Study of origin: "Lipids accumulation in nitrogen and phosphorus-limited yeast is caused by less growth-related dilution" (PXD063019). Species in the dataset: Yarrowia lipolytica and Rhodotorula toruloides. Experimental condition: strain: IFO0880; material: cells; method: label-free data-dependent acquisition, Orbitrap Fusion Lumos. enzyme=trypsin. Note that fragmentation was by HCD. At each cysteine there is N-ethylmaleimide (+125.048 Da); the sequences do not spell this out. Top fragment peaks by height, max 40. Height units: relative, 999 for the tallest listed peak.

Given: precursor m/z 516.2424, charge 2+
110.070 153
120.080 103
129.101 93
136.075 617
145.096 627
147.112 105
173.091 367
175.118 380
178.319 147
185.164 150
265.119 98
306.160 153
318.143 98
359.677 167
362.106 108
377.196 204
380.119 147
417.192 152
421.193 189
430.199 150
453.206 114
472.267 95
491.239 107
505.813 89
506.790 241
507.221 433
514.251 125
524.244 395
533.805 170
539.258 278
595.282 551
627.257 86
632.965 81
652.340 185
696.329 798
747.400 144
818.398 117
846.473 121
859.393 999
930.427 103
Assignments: 175.118 [y1 +R]; 453.206 [y3 +YD]; 524.244 [y4 +A]; 595.282 [y5 +A]; 696.329 [y6 +T]; 859.393 [y7 +Y]; 430.199 [y7^2]; 930.427 [y8 +A]; 173.091 [b2 +TA]; 507.221 [y4-NH3]; 421.193 [y7-H2O^2]; 318.143 [b3-H2O]; 145.096 [a2]; 265.119 [internal YT]; 136.075 [Y immonium]
Match: TAYTAAYDR [99%]
Monoisotopic mass: 1030.4720 Da
Precursor error: -1.7 ppm
Intensity explained: 63%
Backbone bonds with an ion: 7 of 8